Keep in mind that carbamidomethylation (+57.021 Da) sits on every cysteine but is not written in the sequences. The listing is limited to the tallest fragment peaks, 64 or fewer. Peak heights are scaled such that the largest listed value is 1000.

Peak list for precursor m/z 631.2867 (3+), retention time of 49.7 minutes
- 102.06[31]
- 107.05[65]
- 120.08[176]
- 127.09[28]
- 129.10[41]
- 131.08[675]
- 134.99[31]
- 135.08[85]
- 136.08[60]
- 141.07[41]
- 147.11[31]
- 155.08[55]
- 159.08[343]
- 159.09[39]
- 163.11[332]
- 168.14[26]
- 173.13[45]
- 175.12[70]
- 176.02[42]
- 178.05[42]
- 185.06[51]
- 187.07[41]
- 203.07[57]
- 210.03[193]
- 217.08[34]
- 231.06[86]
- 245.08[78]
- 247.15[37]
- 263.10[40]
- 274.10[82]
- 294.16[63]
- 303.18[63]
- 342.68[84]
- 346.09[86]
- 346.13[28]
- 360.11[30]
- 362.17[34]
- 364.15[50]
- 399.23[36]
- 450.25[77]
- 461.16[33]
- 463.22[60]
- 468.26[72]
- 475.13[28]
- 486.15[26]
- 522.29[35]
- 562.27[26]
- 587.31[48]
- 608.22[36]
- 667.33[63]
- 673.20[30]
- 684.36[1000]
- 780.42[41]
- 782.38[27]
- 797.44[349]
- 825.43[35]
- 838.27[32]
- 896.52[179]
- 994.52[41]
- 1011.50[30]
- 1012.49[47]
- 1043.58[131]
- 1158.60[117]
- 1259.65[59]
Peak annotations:
102.06 → imm(E)
120.08 → imm(F)
131.08 → a2
141.07 → b2-H2O
159.08 → b2
175.12 → y1
187.07 → internal AD
203.07 → internal DD-CO
217.08 → internal TD
231.06 → internal DD
245.08 → internal DE
247.15 → internal FV
263.10 → internal DF
274.10 → b3
294.16 → y4++
303.18 → y2
342.68 → y5++
346.09 → internal DDD
362.17 → internal DFV
364.15 → internal TDF
399.23 → y6++
450.25 → y3
463.22 → internal TDFV
475.13 → internal DDDE
486.15 → b5-H2O
522.29 → y8++
587.31 → y4
667.33 → y5-NH3
684.36 → y5
780.42 → y6-NH3
797.44 → y6
896.52 → y7
1043.58 → y8
1158.60 → y9
1259.65 → y10
Leading candidate: SADDDETDFVLPHFQR - 99%
Calculated mass: 1890.8384 Da | Intensity explained: 73% | Backbone bonds with an ion: 12 of 15 | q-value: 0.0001 | Residues whose order the peaks leave open: S1-A2, D4-E6

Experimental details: The protein sample was treated with trypsin for digestion. The spectra come from Q Exactive, and fragmentation was by HCD.